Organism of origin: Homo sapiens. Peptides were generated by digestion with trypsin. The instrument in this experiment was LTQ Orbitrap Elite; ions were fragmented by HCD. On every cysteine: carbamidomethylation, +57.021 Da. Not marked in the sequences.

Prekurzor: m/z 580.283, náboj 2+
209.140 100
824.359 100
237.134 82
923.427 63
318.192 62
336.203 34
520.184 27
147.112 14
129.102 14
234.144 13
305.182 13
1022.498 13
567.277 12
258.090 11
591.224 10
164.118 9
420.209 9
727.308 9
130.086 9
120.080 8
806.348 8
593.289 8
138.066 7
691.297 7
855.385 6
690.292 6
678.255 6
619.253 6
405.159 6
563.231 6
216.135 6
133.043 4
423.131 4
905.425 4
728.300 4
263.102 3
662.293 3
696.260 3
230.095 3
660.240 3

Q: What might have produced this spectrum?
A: HVVPCFDASK 0.99

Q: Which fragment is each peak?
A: y1 (147.11), y2 (234.14), y3 (305.18), y4 (420.21), y5 (567.28), y6 (727.31), y7 (824.36), y8 (923.43), y9 (1022.50), b2 (237.13), b3 (336.20), b5 (593.29), b7 (855.39), y1-H2O (129.10), y1-NH3 (130.09), y2-H2O (216.14), y7-H2O (806.35), y8-H2O (905.43), b3-H2O (318.19), a2 (209.14), int. PC-CO (230.10), int. PC (258.09), int. FD (263.10), int. PCF (405.16), int. CFD (423.13), int. PCFD (520.18), int. PCFDA (591.22), int. PCFDAS (678.26), imm F (120.08), imm C(cam) (133.04)

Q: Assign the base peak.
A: For m/z 209.140, the assignment is a2: the first 2 residues (HV), charge 1+, minus CO.

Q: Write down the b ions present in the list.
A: b2, b3, b5 and b7.

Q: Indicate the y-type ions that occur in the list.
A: y1, y2, y3, y4, y5, y6, y7, y8 and y9.

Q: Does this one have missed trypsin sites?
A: No site was missed.